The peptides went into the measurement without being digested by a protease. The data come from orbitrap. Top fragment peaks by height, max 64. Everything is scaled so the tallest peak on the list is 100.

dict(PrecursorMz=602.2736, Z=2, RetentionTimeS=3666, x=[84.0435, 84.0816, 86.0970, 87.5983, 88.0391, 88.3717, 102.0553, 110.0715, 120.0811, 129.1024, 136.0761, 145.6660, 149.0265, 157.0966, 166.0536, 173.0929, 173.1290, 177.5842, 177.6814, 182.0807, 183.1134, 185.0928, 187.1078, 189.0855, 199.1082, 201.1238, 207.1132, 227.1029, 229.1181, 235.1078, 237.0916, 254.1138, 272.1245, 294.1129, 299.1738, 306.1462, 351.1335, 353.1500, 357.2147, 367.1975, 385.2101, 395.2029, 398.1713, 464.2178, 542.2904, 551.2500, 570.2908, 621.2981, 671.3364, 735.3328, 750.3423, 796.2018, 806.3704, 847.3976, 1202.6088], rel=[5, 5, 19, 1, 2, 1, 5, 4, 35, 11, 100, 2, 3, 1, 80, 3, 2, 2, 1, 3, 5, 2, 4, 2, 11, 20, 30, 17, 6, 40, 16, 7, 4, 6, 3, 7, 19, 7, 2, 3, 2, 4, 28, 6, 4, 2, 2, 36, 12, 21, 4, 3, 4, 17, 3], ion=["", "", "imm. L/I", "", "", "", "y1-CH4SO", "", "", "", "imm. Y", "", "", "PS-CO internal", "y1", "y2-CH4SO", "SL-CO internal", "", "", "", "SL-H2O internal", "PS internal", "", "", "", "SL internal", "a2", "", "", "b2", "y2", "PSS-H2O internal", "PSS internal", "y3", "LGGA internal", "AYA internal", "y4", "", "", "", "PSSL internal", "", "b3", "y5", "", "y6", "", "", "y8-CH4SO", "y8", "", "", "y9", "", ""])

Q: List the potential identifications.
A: YAYAPSSLGGAM[+15.9949] - 99%

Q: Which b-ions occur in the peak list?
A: b2 and b3.

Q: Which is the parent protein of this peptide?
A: YTH domain-containing family protein 2 (YTHDF2, Q9Y5A9), residues 153 to 164.

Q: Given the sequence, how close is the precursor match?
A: That is an error of +4.0 ppm, since the calculated m/z is 602.2712.

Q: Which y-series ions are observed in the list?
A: y1, y2, y3, y4, y5, y6, y8 and y9.